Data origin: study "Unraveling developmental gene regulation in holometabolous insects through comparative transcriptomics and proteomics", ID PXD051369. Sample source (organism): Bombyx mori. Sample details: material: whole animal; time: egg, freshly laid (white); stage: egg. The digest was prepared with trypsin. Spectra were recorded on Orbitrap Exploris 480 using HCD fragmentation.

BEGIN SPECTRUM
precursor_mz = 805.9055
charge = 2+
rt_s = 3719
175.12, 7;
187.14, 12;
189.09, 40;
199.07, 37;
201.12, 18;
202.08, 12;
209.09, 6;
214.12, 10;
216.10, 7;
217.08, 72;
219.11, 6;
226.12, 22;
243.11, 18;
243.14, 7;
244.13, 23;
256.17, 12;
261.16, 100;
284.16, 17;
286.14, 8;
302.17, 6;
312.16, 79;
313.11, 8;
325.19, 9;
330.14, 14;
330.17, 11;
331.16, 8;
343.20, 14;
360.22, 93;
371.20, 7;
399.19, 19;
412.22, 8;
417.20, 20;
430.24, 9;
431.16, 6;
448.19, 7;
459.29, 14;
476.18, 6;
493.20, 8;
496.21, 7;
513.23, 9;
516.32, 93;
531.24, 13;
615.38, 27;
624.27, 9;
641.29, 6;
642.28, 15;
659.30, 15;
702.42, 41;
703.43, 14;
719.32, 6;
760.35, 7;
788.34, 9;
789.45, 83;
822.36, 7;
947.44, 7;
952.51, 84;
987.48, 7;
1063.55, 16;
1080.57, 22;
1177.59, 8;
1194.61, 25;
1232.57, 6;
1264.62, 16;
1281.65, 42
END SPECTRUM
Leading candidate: DTLSNQYSSVGVVNK (confidence 0.99)
Modifications: none
Molecular formula: C68H111N19O26
Calculated monoisotopic mass: 1609.7948 Da
Precursor error: +1.0 ppm
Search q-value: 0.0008
Cleavage: one end was not made by the enzyme
Stretches of unproven order: D1-T2, N14-K15
Identified fragments:
261.16 y2
360.22 y3
459.29 y4
516.32 y5
615.38 y6
702.42 y7
789.45 y8
952.51 y9
1080.57 y10
1194.61 y11
1281.65 y12
217.08 b2
330.17 b3
417.20 b4
531.24 b5
659.30 b6
822.36 b7
243.14 y2-H2O
244.13 y2-NH3
343.20 y3-NH3
1063.55 y10-NH3
1177.59 y11-NH3
1264.62 y12-NH3
199.07 b2-H2O
312.16 b3-H2O
399.19 b4-H2O
513.23 b5-H2O
641.29 b6-H2O
642.28 b6-NH3
189.09 a2
302.17 a3
201.12 int. LS
202.08 int. SN
214.12 int. VN
243.11 int. NQ
256.17 int. VGV
330.14 int. SNQ
331.16 int. SSVG
493.20 int. SNQY